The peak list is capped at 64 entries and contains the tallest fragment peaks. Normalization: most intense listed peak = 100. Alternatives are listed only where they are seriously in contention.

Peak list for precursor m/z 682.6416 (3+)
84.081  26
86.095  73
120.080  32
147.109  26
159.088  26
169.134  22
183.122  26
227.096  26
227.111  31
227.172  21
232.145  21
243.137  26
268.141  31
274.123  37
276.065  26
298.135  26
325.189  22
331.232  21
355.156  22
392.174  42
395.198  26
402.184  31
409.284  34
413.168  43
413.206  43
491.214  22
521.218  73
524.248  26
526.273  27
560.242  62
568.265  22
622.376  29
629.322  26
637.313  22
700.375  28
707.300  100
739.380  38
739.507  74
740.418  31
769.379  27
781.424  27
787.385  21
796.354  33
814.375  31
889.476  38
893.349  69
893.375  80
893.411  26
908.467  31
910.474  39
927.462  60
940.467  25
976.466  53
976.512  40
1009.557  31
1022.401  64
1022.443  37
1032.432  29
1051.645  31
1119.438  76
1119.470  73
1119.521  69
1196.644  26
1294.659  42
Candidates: {"LC(cam)QPSLDLPEWWEC(cam)GR": 0.99}
Modified residues: carbamidomethylation on C2 and carbamidomethylation on C14
Calculated mass: 2044.9135 Da
Share of listed intensity explained: 32%
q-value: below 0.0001
Source protein: Chromodomain-helicase-DNA-binding protein 7 (CHD7, Q9P2D1)
Neutral mass: 2044.903 Da
Assigned peaks: 86.095 (immonium L/I) | 232.145 (y_2) | 274.123 (b_2) | 392.174 (y_3) | 402.184 (b_3) | 413.206 (int PSLD) | 521.218 (y_4) | 526.273 (int LPEW) | 560.242 (y_8^2+) | 568.265 (b_5-H2O) | 707.300 (y_5) | 814.375 (b_7) | 893.375 (y_6) | 927.462 (b_8) | 1119.470 (y_8)

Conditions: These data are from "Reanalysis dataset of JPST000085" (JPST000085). Taxonomy: Homo sapiens. Sample conditions: strain: 585A1 induced pluripotent stem cell line; material: cells. Protein digestion was performed with trypsin. Instrument | TripleTOF 5600.